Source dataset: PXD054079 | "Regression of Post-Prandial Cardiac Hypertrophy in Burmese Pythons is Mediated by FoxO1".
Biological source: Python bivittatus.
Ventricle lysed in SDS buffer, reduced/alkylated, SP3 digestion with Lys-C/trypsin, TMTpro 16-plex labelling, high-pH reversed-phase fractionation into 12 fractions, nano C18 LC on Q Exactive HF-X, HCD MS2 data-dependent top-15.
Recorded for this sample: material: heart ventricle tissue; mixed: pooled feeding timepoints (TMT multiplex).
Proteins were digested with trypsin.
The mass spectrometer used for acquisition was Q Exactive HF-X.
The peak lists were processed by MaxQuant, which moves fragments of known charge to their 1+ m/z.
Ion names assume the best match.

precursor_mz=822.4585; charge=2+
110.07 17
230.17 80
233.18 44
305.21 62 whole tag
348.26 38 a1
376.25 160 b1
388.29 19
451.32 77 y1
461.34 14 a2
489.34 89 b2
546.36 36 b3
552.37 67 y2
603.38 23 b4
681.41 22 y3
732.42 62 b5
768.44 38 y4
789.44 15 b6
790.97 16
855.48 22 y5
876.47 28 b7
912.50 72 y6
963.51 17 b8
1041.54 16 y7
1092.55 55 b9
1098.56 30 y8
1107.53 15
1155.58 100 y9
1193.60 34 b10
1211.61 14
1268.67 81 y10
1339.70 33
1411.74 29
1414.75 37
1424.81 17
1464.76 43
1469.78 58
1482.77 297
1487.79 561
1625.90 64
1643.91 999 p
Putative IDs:
- (tmtpro)-ALGGEGSSETK(tmtpro) (0.99)
Mods: a TMTpro tag on the N-terminus and a TMTpro tag on K11 | Monoisotopic mass: 1642.9023 Da | Error: +0.1 ppm | Matched intensity: 62% | Backbone bonds with an ion: 10 of 10 | Organism: Python bivittatus | Residues the ladder does not order: none